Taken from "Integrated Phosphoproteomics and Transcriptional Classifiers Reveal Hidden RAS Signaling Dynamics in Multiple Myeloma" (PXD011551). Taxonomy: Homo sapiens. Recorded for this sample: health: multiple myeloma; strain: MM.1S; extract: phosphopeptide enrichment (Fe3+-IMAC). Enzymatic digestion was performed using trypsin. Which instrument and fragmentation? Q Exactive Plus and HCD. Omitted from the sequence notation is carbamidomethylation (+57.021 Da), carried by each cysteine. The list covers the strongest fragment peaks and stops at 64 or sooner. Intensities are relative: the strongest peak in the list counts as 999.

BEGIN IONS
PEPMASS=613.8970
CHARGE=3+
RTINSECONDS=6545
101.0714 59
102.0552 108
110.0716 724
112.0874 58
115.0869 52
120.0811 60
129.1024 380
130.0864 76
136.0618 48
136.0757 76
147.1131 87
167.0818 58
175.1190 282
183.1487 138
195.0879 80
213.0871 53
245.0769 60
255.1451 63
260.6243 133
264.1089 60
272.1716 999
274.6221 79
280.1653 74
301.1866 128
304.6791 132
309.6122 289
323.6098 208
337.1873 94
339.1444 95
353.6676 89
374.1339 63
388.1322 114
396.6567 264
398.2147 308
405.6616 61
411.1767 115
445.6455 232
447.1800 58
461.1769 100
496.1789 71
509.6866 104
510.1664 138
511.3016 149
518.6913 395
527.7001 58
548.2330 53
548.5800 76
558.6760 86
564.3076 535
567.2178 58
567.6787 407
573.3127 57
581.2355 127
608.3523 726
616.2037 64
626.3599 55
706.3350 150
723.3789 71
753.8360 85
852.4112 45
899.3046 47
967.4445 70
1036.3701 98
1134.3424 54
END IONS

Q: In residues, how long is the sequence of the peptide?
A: The peptide has 15 residues.

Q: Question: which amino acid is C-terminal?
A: R, arginine.

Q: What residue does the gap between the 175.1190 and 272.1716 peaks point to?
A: The spacing of 97.0526 matches proline (P), whose residue mass is 97.0528.

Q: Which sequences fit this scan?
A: HGS[Phospho]FHEDEDPIGS[Phospho]PR (prob. 99%)

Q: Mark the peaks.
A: y1 = 175.12; y2 = 272.17; y6 = 706.34; y6^2 = 353.67; y7^2 = 411.18; b2 = 195.09; b5^2 = 323.61; b6^2 = 388.13; b7^2 = 445.65; b8^2 = 510.17; b9 = 1134.34; b9^2 = 567.68; b10^2 = 616.20; y2-17 = 255.15; y4-98 = 398.21; y5-98 = 511.30; y6-98 = 608.35; y6-98^2 = 304.68; y7-98 = 723.38; y8-98 = 852.41; y9-98 = 967.44; b3-98 = 264.11; b5-98 = 548.23; b5-98^2 = 274.62; b6-98^2 = 339.14; b7-98^2 = 396.66; b8-98^2 = 461.18; b9-98 = 1036.37; b9-98^2 = 518.69; b9-18^2 = 558.68; b10-98^2 = 567.22; parent-98^3 = 581.24; DP internal = 213.09; ED internal = 245.08; immonium E = 102.06; immonium H = 110.07; immonium R-17 = 112.09; immonium F = 120.08

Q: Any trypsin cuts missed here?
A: Missed cleavages: none.

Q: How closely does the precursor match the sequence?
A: The error is +1.6 ppm relative to the theoretical m/z of 613.8960.

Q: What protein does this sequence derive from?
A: Msx2-interacting protein (SPEN, Q96T58), residues 1266 to 1280.